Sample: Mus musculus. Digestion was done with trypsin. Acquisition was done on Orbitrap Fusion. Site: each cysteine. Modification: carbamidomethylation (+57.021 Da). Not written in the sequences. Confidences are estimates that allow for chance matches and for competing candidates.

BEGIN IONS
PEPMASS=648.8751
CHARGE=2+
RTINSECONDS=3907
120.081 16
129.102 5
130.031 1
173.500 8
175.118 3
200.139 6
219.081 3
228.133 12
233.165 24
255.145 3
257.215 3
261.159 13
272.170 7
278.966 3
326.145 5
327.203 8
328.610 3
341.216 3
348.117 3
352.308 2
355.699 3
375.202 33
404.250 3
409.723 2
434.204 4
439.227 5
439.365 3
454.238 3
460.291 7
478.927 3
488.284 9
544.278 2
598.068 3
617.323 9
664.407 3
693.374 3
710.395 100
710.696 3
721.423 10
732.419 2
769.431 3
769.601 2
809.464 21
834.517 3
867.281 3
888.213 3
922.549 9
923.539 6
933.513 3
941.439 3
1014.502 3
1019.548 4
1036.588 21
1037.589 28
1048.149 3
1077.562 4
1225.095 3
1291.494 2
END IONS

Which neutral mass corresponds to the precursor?
The calculation (m/z − 1.00728) × 2 returns 1295.736 Da.

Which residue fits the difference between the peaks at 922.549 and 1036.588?
The spacing comes out at 114.039. That corresponds to asparagine (N), residue mass 114.043.

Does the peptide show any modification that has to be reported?
Negative.

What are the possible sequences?
FINLVPNNIPR
Posterior probability: 0.99

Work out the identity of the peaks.
imm. F (120.081), y1 (175.118), int IN-CO (200.139), int IN (228.133), a2 (233.165), y2-NH3 (255.145), b2 (261.159), y2 (272.170), int PNN (326.145), int NLV (327.203), int INL (341.216), y6^2 (355.699), b3 (375.202), int PNNI (439.227), a4 (460.291), b4 (488.284), y6-NH3 (693.374), y6 (710.395), y7 (809.464), y8 (922.549), y9-NH3 (1019.548), y9 (1036.588)

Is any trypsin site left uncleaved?
Zero.

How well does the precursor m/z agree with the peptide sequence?
Expected m/z 648.8748; deviation +0.5 ppm.

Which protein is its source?
Cytochrome P450 2C39 (Cyp2c39, P56656), residues 358 to 368.